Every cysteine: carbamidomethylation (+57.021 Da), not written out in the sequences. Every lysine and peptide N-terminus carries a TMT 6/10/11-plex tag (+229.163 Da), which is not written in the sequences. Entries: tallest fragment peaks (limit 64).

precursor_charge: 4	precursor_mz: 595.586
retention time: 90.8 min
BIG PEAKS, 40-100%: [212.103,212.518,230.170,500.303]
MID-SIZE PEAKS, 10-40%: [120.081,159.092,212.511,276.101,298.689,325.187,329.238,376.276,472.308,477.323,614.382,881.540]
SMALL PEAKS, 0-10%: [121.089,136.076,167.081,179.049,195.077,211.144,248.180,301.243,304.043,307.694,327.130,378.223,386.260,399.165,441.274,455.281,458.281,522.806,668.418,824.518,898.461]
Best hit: VGNPWDPNILYGPLHTK (high, 99%)
Mods: only the fixed ones | Matched intensity: 74% | Backbone bonds with an ion: 10 of 16 | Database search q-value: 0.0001 | Protein: Alpha-aminoadipic semialdehyde dehydrogenase (Aldh7a1, Q9DBF1) | Location: 359-375 | Observed mass: 2378.315 Da
Annotated peaks:
immonium Y: 136.076
immonium W: 159.092
internal PL: 211.144
internal NP: 212.103
cleaved tag: 230.170
y3-H2O(2+): 298.689
a1: 301.243
y3(2+): 307.694
internal PNI: 325.187
internal DPN: 327.130
b1: 329.238
y1: 376.276
b2: 386.260
internal PWD: 399.165
y6(2+): 441.274
a3: 472.308
y2: 477.323
b3: 500.303
y7(2+): 522.806
y3: 614.382
y5: 824.518
y6: 881.540
b6: 898.461

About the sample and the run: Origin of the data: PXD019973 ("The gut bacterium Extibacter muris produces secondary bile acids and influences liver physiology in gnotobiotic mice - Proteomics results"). Organism of origin: Mus musculus. Experimental condition: material: liver. The digest was prepared with trypsin. MS/MS acquired on Q Exactive HF.